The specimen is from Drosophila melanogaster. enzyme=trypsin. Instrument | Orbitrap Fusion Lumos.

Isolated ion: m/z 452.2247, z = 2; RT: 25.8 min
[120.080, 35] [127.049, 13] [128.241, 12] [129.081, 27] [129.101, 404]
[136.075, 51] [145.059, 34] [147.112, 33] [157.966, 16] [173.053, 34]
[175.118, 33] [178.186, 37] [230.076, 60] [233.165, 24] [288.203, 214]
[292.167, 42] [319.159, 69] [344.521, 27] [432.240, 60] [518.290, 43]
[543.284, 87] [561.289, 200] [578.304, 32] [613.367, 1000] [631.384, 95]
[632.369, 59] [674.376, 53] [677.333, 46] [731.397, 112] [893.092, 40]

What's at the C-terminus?
It is lysine (K).

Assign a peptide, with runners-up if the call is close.
DGGLELGDK
Confidence: confident, 99%

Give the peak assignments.
147.112 (y1), 319.159 (y3), 432.240 (y4), 561.289 (y5), 674.376 (y6), 731.397 (y7), 173.053 (b2), 230.076 (b3), 129.101 (y1-H2O), 543.284 (y5-H2O), 145.059 (a2)

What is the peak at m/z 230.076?
m/z 230.076 is assigned as b3, that is, the first 3 residues (DGG), charge 1+.